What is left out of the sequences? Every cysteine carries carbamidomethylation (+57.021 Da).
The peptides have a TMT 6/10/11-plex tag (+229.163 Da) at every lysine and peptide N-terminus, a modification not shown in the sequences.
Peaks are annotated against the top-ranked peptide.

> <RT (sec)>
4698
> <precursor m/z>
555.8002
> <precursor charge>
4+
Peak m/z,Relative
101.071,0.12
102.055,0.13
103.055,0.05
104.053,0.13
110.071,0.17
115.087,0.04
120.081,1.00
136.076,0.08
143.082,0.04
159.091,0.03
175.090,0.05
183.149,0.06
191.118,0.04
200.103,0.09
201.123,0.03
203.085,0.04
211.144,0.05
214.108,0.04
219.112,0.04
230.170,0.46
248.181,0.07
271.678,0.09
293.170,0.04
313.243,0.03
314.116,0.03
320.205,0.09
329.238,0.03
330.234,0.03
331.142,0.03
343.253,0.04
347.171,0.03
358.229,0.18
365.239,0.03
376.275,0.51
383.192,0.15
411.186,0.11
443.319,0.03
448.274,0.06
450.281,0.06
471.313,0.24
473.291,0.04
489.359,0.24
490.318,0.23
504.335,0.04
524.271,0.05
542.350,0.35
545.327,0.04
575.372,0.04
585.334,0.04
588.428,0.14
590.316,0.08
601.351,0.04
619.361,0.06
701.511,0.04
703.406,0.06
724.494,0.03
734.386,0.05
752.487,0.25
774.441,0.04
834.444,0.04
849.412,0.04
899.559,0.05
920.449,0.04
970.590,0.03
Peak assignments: {"376.28": "y1 +K", "490.32": "y2 +N", "619.36": "y3 +E", "734.39": "y4 +D", "849.41": "y5 +D", "920.45": "y6 +A", "358.23": "b1 +Q", "471.31": "b2 +I", "542.35": "b3 +A", "752.49": "b5 +PL", "899.56": "b6 +F", "970.59": "b7 +A", "473.29": "y2-NH3", "601.35": "y3-H2O", "330.23": "a1", "443.32": "a2", "724.49": "a5", "115.09": "int. AA-CO", "143.08": "int. AA", "175.09": "int. MA-CO", "183.15": "int. PL-CO", "191.12": "int. FA-CO", "200.10": "int. AQ", "203.09": "int. MA", "211.14": "int. PL", "219.11": "int. FA", "331.14": "int. AQM", "347.17": "int. FAQ", "101.07": "immonium Q", "102.06": "immonium E", "104.05": "immonium M", "120.08": "immonium F", "230.17": "cleaved tag"}
Match: QIAPLFAQMAADDENK
Confidence: confident
Competing matches: none
Modified residues: only the fixed ones
Molecular formula: C92[13C]8H160N22[15N]2O30S
Mass error: +2.5 ppm
Share of listed intensity explained: 69%
Cleavages seen: 12 of 15
Source protein: Thioredoxin (LOC100690837, I3K546)
Residues: 37-52

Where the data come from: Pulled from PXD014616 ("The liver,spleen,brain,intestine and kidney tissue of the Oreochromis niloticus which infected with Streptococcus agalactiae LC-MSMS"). The analysed material came from Oreochromis niloticus niloticus. Recorded for this sample: fraction: 10. For digestion, trypsin was used. Mass spectrometer: Q Exactive. Fragmentation method: HCD.